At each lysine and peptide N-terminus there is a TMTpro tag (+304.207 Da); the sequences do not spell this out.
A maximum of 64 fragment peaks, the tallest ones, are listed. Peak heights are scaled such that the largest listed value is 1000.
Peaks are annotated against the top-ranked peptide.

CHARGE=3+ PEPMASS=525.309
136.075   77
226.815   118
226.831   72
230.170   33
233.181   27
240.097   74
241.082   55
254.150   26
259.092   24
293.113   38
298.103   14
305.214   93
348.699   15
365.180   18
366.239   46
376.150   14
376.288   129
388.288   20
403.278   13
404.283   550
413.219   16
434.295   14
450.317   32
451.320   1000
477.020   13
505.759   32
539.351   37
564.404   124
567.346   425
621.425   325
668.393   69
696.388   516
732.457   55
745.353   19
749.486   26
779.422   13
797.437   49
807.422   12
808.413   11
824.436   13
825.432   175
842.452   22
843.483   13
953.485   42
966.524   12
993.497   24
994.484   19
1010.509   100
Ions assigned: 451.320 (y1+) | 564.404 (y2+) | 621.425 (y3+) | 749.486 (y4+) | 404.283 (b1+) | 567.346 (b2+) | 696.388 (b3+) | 825.432 (b4+) | 953.485 (b5+) | 1010.509 (b6+) | 434.295 (y1-NH3+) | 732.457 (y4-NH3+) | 807.422 (b4-H2O+) | 376.288 (a1+) | 539.351 (a2+) | 668.393 (a3+) | 797.437 (a4+) | 241.082 (internal EE-H2O) | 259.092 (internal EE) | 293.113 (internal YE) | 136.075 (imm(Y)) | 305.214 (cleaved tag)
Top candidate: VYEEQGIK (confidence 99%)
Modified residues: only the fixed ones
Chemical formula: C59[13C]14H118N12[15N]4O21
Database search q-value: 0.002
Source protein: fructose-bisphosphate aldolase (fba, Q6MKP8)
Position in protein: 220-227
Protein's organism: Bdellovibrio bacteriovorus
Precursor neutral mass: 1572.905 Da
Order not fixed by the main ion series: none

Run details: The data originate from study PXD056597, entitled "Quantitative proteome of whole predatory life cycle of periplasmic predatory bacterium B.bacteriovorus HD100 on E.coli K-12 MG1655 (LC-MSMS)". The sample analysed here came from Bdellovibrio bacteriovorus HD100. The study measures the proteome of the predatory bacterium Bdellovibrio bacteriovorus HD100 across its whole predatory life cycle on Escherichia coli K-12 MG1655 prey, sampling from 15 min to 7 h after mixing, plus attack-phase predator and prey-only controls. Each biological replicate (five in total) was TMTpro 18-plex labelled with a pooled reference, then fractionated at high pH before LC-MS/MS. Sample details: strain: HD100 and K-12 MG1655; material: cell pellet; genotype: wild type; medium: Ca/HEPES buffer. Digestion: trypsin. Which instrument? Orbitrap Fusion Lumos.